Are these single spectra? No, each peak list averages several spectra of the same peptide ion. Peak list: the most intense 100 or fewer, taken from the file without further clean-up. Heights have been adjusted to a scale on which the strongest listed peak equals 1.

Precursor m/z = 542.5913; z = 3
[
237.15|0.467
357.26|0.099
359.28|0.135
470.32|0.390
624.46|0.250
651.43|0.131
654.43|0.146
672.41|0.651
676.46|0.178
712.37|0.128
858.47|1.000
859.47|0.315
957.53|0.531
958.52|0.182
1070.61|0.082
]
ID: YTFGSIVWSDGEHK, good
Formula: C75H104N18O23 | Calculated monoisotopic mass: 1624.7522 Da | Stretches of unproven order: Y1-S5, S9-D10, G11-K14
Identified fragments: 237.15 a2 | 470.32 y4 | 651.43 b6-H2O | 654.43 y6-H2O | 672.41 y6 | 858.47 y7 | 859.47 y7 isotope | 957.53 y8 | 958.52 y8 isotope | 1070.61 y9

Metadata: Sample from Zea mays. Acquired with HCD fragmentation. The fragment scans are low resolution (about ±0.5 m/z).